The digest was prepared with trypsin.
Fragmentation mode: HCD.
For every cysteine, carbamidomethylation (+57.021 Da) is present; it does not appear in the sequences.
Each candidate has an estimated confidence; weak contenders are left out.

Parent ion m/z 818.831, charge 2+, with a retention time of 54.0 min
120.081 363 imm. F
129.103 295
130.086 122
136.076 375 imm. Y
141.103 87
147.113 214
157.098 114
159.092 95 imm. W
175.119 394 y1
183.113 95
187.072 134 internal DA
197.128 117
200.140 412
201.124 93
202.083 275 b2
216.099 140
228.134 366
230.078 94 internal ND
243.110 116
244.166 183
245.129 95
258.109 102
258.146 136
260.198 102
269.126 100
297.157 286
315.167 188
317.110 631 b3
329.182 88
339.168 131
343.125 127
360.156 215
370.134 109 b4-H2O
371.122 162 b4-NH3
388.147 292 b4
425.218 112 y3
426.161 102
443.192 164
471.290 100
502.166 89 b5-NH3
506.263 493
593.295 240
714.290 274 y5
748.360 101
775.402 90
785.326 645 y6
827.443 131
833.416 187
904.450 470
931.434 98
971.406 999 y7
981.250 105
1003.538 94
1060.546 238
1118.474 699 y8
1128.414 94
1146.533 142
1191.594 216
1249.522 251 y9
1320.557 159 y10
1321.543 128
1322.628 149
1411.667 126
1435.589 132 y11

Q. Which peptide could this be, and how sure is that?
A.
#1 SNDAMFWACEYSR (very high)